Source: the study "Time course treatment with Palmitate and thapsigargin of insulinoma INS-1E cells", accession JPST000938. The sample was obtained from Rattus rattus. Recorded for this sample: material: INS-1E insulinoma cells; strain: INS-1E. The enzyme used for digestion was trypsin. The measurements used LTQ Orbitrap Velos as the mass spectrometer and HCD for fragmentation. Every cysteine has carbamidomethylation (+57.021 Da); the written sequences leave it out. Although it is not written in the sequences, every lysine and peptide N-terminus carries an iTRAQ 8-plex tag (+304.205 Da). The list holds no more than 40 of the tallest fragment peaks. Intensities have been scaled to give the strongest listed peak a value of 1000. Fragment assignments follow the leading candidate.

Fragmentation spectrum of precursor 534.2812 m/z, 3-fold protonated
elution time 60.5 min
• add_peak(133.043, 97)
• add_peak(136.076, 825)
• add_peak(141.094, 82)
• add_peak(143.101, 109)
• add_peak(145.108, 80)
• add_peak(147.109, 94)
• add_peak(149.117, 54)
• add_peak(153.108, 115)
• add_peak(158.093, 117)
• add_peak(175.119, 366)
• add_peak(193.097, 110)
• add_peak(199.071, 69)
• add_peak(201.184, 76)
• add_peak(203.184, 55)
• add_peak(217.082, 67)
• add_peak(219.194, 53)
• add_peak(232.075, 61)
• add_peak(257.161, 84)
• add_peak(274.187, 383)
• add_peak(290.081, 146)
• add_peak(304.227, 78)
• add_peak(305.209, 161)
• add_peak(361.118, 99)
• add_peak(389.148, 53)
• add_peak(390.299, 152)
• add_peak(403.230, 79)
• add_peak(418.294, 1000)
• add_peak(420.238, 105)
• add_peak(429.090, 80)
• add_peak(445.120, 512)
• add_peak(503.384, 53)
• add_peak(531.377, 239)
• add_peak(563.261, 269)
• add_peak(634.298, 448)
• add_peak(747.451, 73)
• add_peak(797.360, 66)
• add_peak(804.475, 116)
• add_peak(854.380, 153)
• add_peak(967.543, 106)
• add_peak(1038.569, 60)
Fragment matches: y1 at 175.12; y2 at 274.19; y3 at 403.23; y4 at 563.26; y5 at 634.30; y6 at 797.36; y7 at 854.38; b1 at 418.29; b2 at 531.38; b4 at 747.45; b5 at 804.48; b6 at 967.54; b7 at 1038.57; y1-NH3 at 158.09; y2-NH3 at 257.16; a1 at 390.30; a2 at 503.38; internal-TD-H2O at 199.07; internal-TD at 217.08; internal-AC at 232.08; internal-CE at 290.08; internal-ACE at 361.12; internal-CEV at 389.15; imm(C(cam)) at 133.04; imm(Y) at 136.08; intact tag at 305.21
Plausible peptides:
* LLTDGYACEVR (near certain, 99%)
Mods: only the fixed ones; Share of listed intensity explained: 77%; Bond coverage: 9 of 10